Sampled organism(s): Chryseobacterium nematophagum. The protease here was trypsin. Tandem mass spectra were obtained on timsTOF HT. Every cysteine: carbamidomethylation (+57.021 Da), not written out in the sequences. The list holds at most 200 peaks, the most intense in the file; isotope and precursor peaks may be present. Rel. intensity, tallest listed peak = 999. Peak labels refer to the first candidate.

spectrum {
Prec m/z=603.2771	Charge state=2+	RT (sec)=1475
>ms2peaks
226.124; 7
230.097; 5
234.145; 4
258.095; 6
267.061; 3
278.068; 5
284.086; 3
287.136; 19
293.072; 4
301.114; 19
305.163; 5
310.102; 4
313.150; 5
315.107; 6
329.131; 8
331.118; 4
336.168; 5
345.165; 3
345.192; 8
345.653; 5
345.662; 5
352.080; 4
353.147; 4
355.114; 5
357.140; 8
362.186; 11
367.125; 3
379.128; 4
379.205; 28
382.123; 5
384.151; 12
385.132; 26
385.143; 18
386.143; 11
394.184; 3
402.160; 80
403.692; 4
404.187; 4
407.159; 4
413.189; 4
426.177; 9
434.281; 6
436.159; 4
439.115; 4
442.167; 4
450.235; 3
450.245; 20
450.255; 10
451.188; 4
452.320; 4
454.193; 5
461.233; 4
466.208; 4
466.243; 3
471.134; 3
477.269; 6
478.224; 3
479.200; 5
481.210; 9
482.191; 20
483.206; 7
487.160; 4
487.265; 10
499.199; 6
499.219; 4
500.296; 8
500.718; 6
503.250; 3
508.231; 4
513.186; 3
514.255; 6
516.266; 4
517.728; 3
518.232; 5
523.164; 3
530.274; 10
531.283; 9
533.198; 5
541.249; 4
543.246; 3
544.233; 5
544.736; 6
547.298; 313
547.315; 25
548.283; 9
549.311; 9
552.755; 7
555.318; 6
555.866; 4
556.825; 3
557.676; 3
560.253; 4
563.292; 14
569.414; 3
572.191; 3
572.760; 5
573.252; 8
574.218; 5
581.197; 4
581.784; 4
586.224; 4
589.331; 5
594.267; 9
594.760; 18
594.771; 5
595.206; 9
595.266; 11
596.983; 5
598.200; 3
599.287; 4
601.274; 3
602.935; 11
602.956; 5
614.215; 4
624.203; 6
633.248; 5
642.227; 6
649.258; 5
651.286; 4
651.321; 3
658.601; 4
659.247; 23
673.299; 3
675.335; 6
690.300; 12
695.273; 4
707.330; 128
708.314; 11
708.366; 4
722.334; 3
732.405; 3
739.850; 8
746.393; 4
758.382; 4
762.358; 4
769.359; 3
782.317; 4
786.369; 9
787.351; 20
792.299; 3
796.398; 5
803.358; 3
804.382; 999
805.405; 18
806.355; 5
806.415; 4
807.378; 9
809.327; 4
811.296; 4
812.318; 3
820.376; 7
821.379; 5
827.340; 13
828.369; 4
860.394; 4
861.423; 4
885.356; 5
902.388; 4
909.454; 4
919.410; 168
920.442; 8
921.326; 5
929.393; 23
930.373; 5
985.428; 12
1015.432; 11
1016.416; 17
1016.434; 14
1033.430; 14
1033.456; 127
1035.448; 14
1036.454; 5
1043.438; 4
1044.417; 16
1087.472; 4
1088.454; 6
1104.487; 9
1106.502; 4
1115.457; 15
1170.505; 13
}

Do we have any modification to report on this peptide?
No.

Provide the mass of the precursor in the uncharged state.
The m/z less the proton mass (1.00728), all multiplied by 2, is 1204.540 Da.

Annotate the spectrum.
y3 = 379.205; y4 = 450.245; y5 = 547.298; y6 = 707.330; y7 = 804.382; y8 = 919.410; y9 = 1033.456; y10 = 1104.487; y10^2+ = 552.755; b3 = 287.136; b4 = 402.160; b5 = 499.219; b6 = 659.247; b8 = 827.340; y2-NH3 = 305.163; y3-NH3 = 362.186; y5-NH3 = 530.274; y6-NH3 = 690.300; y6-NH3^2+ = 345.653; y7-NH3 = 787.351; y7-NH3^2+ = 394.184; y8-NH3 = 902.388; y9-H2O = 1015.432; y9-NH3 = 1016.434; y9-H2O^2+ = 508.231; y10-NH3 = 1087.472; y10-NH3^2+ = 544.233; b4-H2O = 384.151; b4-NH3 = 385.132; b5-H2O = 481.210; b5-NH3 = 482.191; b6-NH3 = 642.227; b8-H2O = 809.327; precursor-H2O^2+ = 594.267; precursor-NH3^2+ = 594.760; internal-AND = 301.114; internal-CPA = 329.131; internal-PCPA = 426.177; internal-PCPAG = 483.206; internal-NDPC = 487.160; y10-NH3^2+ iso1 = 544.736; precursor-H2O^2+ iso1 = 594.771; precursor-NH3^2+ iso1 = 595.266

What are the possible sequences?
1. TANDPCPAGFR (confidence 99%)

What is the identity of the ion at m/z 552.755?
Assignment for m/z 552.755: y10^2+, i.e. the last 10 residues (ANDPCPAGFR), charge 2+.

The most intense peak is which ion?
m/z 804.382, ion y7, the last 7 residues (PCPAGFR), charge 1+.

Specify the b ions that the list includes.
b3, b4, b5, b6 and b8.